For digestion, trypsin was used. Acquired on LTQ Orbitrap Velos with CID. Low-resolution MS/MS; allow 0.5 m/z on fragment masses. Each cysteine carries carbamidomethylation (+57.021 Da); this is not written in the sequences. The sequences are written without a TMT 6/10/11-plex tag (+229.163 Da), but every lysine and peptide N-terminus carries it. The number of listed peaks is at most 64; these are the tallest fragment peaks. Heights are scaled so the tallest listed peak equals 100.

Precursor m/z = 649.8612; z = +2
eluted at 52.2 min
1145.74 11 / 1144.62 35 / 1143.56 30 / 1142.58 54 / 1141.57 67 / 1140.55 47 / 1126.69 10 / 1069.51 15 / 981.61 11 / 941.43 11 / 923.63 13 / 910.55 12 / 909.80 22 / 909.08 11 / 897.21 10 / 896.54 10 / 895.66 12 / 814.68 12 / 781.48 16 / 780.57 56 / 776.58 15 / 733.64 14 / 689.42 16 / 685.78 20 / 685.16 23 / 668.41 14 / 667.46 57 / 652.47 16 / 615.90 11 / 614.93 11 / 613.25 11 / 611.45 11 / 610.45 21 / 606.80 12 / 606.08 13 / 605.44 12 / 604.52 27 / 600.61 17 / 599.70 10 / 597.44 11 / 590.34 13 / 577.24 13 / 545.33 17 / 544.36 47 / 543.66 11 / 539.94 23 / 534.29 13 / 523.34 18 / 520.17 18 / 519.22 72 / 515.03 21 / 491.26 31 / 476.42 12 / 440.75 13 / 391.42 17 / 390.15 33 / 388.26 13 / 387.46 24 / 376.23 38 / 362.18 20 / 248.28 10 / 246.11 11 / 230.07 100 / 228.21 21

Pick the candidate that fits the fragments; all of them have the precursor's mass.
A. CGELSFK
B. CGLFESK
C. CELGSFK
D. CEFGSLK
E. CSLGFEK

C. Matched b and y ions by option: 9 for A, 4 for B, 11 for C, 6 for D and 6 for E.

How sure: firm, 99%
Assigned peaks:
519.22	b(2)
667.46	y(4)
780.57	y(5)
376.23	y(1)
390.15	b(1)
491.26	a(2)
610.45	y(3)
362.18	a(1)
520.17	b(2) 13C
523.34	y(2)
781.48	y(5) 13C
689.42	b(4)
776.58	b(5)
668.41	y(4) 13C
923.63	b(6)